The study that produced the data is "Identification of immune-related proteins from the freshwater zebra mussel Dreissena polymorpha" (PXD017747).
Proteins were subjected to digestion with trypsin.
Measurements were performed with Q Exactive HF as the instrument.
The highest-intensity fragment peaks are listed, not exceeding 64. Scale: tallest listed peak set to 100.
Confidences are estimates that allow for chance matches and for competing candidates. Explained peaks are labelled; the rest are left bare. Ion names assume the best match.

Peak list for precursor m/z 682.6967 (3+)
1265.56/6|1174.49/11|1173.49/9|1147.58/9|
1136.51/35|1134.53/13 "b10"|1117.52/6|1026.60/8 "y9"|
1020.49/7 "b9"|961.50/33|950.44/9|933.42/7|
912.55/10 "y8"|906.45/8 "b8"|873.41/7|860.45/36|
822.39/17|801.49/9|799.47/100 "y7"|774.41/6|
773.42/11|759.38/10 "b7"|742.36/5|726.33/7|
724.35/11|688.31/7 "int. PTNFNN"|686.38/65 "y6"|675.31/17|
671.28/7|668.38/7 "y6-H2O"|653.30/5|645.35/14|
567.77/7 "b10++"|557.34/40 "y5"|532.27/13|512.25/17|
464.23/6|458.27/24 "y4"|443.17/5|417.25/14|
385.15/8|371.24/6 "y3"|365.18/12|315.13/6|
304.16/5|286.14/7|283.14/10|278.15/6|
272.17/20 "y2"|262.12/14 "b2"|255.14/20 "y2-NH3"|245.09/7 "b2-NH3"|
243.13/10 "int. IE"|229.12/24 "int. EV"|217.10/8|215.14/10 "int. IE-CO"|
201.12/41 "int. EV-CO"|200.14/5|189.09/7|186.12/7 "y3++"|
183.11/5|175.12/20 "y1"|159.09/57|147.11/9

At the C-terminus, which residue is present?
Arginine, i.e. R.

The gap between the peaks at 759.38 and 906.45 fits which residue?
Gap: 147.07 | Match: phenylalanine (F) | Residue mass: 147.07

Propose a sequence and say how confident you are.
FNGKPTNFNNIIEVSVPR
Confidence in the match: 99%

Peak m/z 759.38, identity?
m/z 759.38, ion b7, the first 7 residues (FNGKPTN), charge 1+.

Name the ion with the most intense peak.
The peak at m/z 799.47 belongs to y7, i.e. the last 7 residues (IEVSVPR), charge 1+.

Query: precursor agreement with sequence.
A theoretical m/z of 682.6971 puts the error at -0.6 ppm.